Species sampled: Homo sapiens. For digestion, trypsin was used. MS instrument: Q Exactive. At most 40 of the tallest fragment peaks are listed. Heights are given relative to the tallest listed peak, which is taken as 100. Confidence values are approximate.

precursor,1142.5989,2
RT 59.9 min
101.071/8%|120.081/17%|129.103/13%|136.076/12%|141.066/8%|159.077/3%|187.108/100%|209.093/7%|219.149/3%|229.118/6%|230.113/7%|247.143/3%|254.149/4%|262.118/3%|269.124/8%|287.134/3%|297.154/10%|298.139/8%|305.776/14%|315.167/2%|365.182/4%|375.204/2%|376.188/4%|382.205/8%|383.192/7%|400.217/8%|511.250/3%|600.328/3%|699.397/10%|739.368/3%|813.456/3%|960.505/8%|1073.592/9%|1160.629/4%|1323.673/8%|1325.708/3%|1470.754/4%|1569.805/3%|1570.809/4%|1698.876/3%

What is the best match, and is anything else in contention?
1. KAGTELVNFLSYFVELGTQPA (firm, 99%)

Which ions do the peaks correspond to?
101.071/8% immonium Q|120.081/17% immonium F|129.103/13% n/a|136.076/12% immonium Y|141.066/8% GT-H2O internal|159.077/3% GT internal|187.108/100% y2|209.093/7% n/a|219.149/3% FV-CO internal|229.118/6% VE internal|230.113/7% TQ internal|247.143/3% FV internal|254.149/4% n/a|262.118/3% NF internal|269.124/8% GTQ-H2O internal|287.134/3% GTQ internal|297.154/10% y3-H2O|298.139/8% y3-NH3|305.776/14% n/a|315.167/2% y3|365.182/4% n/a|375.204/2% n/a|376.188/4% n/a|382.205/8% n/a|383.192/7% n/a|400.217/8% LGTQ internal|511.250/3% FLSY internal|600.328/3% b6|699.397/10% b7|739.368/3% n/a|813.456/3% b8|960.505/8% b9|1073.592/9% b10|1160.629/4% b11|1323.673/8% b12|1325.708/3% n/a|1470.754/4% b13|1569.805/3% b14|1570.809/4% b14 13C|1698.876/3% b15

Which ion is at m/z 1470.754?
At m/z 1470.754 the ion is b13, which denotes the first 13 residues (KAGTELVNFLSYF), charge 1+.

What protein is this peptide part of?
Apolipoprotein A-II (APOA2, P02652), residues 78 to 98.

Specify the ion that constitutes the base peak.
m/z 187.108 is labelled y2, which refers to the last 2 residues (PA), charge 1+.